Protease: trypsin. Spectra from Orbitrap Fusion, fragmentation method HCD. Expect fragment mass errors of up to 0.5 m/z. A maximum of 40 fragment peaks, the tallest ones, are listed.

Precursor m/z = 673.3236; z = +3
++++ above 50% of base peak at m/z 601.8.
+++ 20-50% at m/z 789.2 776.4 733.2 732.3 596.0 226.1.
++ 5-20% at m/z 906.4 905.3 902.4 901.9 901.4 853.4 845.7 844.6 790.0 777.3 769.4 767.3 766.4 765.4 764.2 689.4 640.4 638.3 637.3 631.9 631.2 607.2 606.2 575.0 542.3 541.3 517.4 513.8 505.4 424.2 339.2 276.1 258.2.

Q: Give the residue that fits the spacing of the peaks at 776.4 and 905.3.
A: Spacing 128.9 -> glutamate (E), residue mass 129.0.

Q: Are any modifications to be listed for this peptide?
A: Negative.

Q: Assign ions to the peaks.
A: 276.1 -> y2; 505.4 -> y4; 606.2 -> y5; 776.4 -> y7; 905.3 -> y8; 517.4 -> y9 2+; 575.0 -> y10 2+; 631.2 -> y11 2+; 732.3 -> y13 2+; 789.2 -> y14 2+; 901.9 -> y16 2+; 601.8 -> y16 3+; 258.2 -> y2-H2O; 424.2 -> b4-H2O; 853.4 -> b8-NH3 or y15 2+; 607.2 -> y5 isotope; 777.3 -> y7 isotope; 906.4 -> y8 isotope

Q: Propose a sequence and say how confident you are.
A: ESPQLSDIDKEGITNDEK (prob. 99%)

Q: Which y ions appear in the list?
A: y2, y4, y5, y7, y8, y9, y10, y11, y13, y14 and y16.